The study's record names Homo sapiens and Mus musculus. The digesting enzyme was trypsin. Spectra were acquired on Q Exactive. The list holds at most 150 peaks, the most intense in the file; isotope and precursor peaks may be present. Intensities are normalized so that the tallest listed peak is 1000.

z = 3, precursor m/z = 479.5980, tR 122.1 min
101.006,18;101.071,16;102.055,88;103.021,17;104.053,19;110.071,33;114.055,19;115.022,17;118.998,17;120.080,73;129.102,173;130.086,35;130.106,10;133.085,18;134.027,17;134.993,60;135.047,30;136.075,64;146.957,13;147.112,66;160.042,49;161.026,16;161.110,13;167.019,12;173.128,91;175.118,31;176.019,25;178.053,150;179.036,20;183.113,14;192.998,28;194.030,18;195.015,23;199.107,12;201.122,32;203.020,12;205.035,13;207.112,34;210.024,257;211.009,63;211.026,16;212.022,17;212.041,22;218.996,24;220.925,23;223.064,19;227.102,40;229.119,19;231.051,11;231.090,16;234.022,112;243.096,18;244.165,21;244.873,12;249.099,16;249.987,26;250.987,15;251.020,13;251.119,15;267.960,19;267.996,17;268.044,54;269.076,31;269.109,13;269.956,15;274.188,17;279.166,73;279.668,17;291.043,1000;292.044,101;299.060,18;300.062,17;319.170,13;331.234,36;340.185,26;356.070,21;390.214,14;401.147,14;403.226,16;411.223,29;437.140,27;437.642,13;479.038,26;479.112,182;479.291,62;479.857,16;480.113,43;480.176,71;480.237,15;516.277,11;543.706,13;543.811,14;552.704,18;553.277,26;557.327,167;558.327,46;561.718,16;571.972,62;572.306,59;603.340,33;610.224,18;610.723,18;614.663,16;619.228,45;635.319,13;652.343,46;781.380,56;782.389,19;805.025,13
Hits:
  KNFYVEVPELAK (0.99)
Calculated monoisotopic mass: 1435.7711 Da | Precursor mass error: +0.7 ppm | Intensity explained: 21% | Backbone bonds with an ion: 7 of 11 | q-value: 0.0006 | Observed mass: 1435.772 Da | Order not fixed by the main ion series: K1-F3, P8-E9, L10-A11
What each peak is: 147.112 is y1; 331.234 is y3; 557.327 is y5; 279.166 is y5++; 390.214 is b3; 553.277 is b4; 652.343 is b5; 781.380 is b6; 129.102 is y1-H2O; 130.086 is y1-NH3; 201.122 is y2-NH3; 635.319 is b5-NH3; 102.055 is imm E; 120.080 is imm F; 136.075 is imm Y; 130.106 is y1-H2O iso1; 279.668 is y5++ iso1; 558.327 is y5 iso1; 782.389 is b6 iso1